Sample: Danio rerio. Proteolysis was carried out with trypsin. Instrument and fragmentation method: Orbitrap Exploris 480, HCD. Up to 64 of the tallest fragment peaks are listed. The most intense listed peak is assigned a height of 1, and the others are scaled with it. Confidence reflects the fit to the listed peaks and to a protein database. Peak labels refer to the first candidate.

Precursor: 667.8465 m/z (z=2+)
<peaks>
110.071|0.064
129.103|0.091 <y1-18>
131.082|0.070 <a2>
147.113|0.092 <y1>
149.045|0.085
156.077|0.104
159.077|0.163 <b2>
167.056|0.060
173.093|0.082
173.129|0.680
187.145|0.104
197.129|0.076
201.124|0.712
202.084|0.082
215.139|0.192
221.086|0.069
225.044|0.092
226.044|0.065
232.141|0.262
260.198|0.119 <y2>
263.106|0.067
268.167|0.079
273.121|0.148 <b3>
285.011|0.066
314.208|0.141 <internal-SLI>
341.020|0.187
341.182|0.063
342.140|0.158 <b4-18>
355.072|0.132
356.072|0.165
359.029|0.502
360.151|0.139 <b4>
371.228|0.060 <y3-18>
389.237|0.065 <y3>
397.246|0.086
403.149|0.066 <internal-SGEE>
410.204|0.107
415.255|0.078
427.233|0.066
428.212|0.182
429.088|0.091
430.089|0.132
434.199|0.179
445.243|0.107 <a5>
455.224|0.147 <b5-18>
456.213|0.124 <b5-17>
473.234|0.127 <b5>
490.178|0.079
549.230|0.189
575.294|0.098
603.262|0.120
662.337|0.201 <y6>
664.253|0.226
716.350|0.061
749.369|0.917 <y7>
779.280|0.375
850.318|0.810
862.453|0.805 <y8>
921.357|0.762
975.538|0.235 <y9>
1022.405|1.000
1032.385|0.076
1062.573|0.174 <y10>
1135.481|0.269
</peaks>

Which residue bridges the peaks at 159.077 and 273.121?
Subtraction gives 114.044, which matches the residue mass of asparagine (N) (114.043).

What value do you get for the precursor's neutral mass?
(m/z − 1.00728) × 2 = 1333.678 Da.

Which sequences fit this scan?
TGNSLISSGEEIK - very strong

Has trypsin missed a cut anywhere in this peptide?
No missed cleavages.

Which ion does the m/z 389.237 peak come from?
The peak at m/z 389.237 is the ion y3, which here means the last 3 residues (EIK), charge 1+.

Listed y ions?
y1, y2, y3, y6, y7, y8, y9 and y10.

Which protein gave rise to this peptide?
Lysosomal alpha-glucosidase isoform X1 (gaa2, A0A8M3AXU8), residues 809 to 821.